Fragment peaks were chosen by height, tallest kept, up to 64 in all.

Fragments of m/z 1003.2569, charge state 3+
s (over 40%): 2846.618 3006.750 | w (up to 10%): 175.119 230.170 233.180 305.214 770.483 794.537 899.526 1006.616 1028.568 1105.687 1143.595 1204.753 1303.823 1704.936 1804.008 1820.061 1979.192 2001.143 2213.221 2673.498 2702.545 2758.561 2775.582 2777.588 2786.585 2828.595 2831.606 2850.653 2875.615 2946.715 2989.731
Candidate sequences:
* [TMTpro]-GK[TMTpro]PDVVVK[TMTpro]EDEEYK[TMTpro]R, probability 90%
Elemental formula: C110[13C]28H227N25[15N]8O39
Calculated monoisotopic mass: 3006.7496 Da
Precursor mass error: -0.2 ppm
Share of listed intensity explained: 11%
Bond coverage: 10 of 14
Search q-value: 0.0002
Organism: Rattus norvegicus
Precursor neutral mass: 3006.749 Da
Order not shown by the fragments: G1-K2, P3-D4, K8-E9, Y13-K14
Peak annotations: 175.119: y1 | 305.214: intact tag | 770.483: y3 | 794.537: b2 | 899.526: y4 | 1006.616: b4 | 1028.568: y5 | 1105.687: b5 | 1143.595: y6 | 1204.753: b6 | 1303.823: b7 | 1704.936: y8 | 1804.008: y9

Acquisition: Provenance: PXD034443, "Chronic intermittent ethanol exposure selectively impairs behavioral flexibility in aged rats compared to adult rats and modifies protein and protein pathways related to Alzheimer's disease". Source organism: Rattus norvegicus. The sample: material: hippocampus; time: aged (70 weeks old at start); tmt mix: ethanol gavage and water gavage rats; fraction: 4. The proteins had been digested by trypsin. Run on Q Exactive HF.